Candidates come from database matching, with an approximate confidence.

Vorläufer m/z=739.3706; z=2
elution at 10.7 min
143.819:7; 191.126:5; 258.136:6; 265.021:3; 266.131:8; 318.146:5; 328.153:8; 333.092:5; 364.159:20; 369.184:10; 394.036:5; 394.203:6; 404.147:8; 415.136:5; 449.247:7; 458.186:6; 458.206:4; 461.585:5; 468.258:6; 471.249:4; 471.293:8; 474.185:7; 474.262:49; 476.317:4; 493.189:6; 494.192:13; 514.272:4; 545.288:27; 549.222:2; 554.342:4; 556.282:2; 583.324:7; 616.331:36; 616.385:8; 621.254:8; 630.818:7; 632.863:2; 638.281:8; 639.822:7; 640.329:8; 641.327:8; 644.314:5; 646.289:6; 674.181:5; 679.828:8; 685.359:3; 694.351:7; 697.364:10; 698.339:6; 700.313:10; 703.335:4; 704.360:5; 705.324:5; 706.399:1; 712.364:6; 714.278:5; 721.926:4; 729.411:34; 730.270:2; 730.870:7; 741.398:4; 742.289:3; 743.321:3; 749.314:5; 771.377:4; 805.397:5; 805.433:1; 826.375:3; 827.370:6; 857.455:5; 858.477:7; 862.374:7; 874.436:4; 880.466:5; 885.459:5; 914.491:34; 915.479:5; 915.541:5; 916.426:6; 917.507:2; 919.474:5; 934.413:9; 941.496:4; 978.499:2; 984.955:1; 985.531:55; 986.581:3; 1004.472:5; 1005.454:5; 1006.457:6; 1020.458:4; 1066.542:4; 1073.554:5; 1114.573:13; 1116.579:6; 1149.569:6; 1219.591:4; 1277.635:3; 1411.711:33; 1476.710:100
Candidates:
* AEYEAGQIAAPTEK 99%
Modified residues: none; Formula: C64H100N16O24; Cleavages seen: 9 of 13; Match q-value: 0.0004; Stretches of unproven order: A1-E2, P11-K14
Fragment assignments:
985.531,y10
474.262,y4
616.331,y6
914.491,y9
729.411,y7
545.288,y5
1114.573,y11
621.254,b6
630.818,y12-NH3²⁺
493.189,b4
749.314,b7
1004.472,b10
1277.635,y12

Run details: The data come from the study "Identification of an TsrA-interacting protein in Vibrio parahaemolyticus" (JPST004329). Sample details: organism: Vibrio parahaemolyticus; strain: RIMD2210633. Digestion was done with trypsin.